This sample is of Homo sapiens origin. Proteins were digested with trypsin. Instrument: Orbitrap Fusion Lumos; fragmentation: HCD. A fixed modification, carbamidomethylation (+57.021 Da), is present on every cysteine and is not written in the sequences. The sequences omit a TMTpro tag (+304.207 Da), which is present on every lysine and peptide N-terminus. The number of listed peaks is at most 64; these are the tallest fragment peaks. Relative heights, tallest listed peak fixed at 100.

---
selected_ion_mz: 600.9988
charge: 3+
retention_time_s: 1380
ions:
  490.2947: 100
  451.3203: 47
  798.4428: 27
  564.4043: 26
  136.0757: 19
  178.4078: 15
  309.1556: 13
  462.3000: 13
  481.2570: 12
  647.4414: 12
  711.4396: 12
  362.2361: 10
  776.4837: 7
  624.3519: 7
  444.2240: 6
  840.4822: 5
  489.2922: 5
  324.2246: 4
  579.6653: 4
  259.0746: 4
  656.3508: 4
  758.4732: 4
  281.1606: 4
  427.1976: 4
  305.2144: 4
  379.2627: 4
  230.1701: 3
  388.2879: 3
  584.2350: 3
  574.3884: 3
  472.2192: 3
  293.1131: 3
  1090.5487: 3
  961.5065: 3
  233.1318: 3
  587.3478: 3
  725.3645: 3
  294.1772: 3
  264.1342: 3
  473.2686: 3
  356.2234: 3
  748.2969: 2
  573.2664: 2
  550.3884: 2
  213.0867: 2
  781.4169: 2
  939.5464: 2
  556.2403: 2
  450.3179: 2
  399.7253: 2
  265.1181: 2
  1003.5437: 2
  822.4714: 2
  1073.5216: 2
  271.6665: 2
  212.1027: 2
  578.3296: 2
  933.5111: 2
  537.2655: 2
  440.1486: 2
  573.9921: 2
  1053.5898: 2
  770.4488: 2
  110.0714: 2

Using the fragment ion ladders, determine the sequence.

The precursor appears at m/z 600.9988 with charge 3+; its neutral mass is 1799.975 Da.

y series | from C-terminus | start H2O + H+ (19.018):
y1 451.3203: +432.3025 = K(+304.21)
y2 564.4043: +113.0840 = L/I
y3 711.4396: +147.0353 = M(+15.99)
y4 840.4822: +129.0426 = E
y5 1003.5437: +163.0615 = Y
From the last y ion to the intact peptide (MH+): 797.44 = a stretch of undetermined residues

Start at 1.007 (a proton) and follow the b series from the N-terminus:
b1 362.2361: +361.2288 = G with the terminal +304.21
b2 490.2947: +128.0586 = Q
b3 587.3478: +97.0531 = P
b5 798.4428: +211.0950 = maybe N + P; order not shown
b6 961.5065: +163.0637 = Y
b7 1090.5487: +129.0422 = E
MH+ less water exceeds the last b ion by 692.42, corresponding to a stretch of undetermined residues

The steps fix GQP[gap 211.0950]YEM(ox)LK, where a mass stands for residues that they leave open. I and L are not distinguished.

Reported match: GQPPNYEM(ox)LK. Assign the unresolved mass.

PN weighs 211.096, for the gap of 211.0950.
The peptide's calculated mass is 1799.974 Da.

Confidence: high, 99%
Fragment ions: 490.29 is b2; 451.32 is y1; 798.44 is b5; 564.40 is y2; 136.08 is immonium Y; 309.16 is internal PPN; 462.30 is a2; 647.44 is y3-CH4SO; 711.44 is y3; 362.24 is b1; 776.48 is y4-CH4SO; 624.35 is y8-CH4SO++; 840.48 is y4; 324.22 is y3-CH4SO++; 579.67 is precursor-CH4SO+++; 656.35 is y8++; 305.21 is intact tag; 472.22 is internal PPNY; 293.11 is internal YE; 1090.55 is b7; 961.51 is b6; 587.35 is b3; 473.27 is b2-NH3; 356.22 is y3++; 748.30 is internal PPNYEM(ox); 781.42 is b5-NH3; 939.55 is y5-CH4SO; 265.12 is internal YE-CO; 1003.54 is y5; 822.47 is y4-H2O; 1073.52 is b7-NH3; 212.10 is internal PN; 933.51 is a6; 440.15 is internal YEM(ox); 1053.59 is y6-CH4SO; 770.45 is a5